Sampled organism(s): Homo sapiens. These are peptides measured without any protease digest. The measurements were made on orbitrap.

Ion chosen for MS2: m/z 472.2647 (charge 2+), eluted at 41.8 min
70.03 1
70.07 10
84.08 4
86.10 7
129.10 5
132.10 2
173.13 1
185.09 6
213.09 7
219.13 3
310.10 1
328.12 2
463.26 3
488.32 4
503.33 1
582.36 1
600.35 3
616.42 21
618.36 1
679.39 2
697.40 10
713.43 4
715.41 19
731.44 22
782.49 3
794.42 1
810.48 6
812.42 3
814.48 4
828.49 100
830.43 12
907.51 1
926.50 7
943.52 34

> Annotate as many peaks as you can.
ion	m/z
y1	132.10
y2	219.13
y4	488.32
y5	616.42
y6	731.44
y7	828.49
b2	213.09
b3	328.12
b7	812.42
y6-H2O	713.43
y7-H2O	810.48
b3-H2O	310.10
b7-H2O	794.42
a2	185.09
precursor-H2O++	463.26
precursor	943.52
int(PDKRIS)	697.40
P immonium	70.07
K-NH3 immonium	84.08
L/I immonium	86.10

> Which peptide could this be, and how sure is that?
1. DPDKRISI: confident

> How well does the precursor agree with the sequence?
Computed m/z 472.2640, giving +1.5 ppm error.

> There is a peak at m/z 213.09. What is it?
That peak, m/z 213.09, is b2: the first 2 residues (DP), charge 1+.